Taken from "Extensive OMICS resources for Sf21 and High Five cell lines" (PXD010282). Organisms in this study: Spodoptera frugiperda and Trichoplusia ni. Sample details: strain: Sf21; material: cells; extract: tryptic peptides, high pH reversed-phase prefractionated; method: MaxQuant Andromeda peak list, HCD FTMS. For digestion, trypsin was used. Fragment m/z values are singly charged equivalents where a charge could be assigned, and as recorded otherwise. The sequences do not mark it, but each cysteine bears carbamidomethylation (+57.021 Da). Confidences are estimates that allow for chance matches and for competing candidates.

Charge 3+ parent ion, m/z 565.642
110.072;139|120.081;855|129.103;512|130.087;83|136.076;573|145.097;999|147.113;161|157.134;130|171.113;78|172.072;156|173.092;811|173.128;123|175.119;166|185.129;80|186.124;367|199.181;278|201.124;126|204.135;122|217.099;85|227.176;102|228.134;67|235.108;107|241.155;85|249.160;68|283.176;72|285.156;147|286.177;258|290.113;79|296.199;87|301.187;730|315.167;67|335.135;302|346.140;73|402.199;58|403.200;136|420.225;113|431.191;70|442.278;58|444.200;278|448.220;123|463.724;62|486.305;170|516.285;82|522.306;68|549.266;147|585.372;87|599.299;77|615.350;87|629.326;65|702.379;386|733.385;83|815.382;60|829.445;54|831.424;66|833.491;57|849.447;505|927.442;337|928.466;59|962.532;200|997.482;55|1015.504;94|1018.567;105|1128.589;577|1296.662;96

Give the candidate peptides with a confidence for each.
TALLGNYLFSEGKPGK [0.99]

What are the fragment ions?
120.08 is imm(F); 129.10 is y1-H2O; 130.09 is y1-NH3; 136.08 is imm(Y); 145.10 is a2; 147.11 is y1; 157.13 is internal AL-CO; 171.11 is internal LG; 172.07 is internal GN; 173.09 is b2; 185.13 is internal AL; 186.12 is y2-H2O; 199.18 is internal LL-CO; 204.14 is y2; 217.10 is internal FS-H2O; 227.18 is internal LL; 235.11 is internal FS; 283.18 is y3-H2O; 285.16 is internal LGN; 286.18 is b3; 301.19 is y3; 315.17 is internal EGK; 335.14 is internal GNY; 402.20 is internal SEGK; 448.22 is internal LGNY; 486.31 is y5; 615.35 is y6; 702.38 is y7; 733.39 is b7; 829.45 is b8-NH3; 849.45 is y8; 962.53 is y9; 1296.66 is y12

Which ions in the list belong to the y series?
y1, y2, y3, y5, y6, y7, y8, y9 and y12.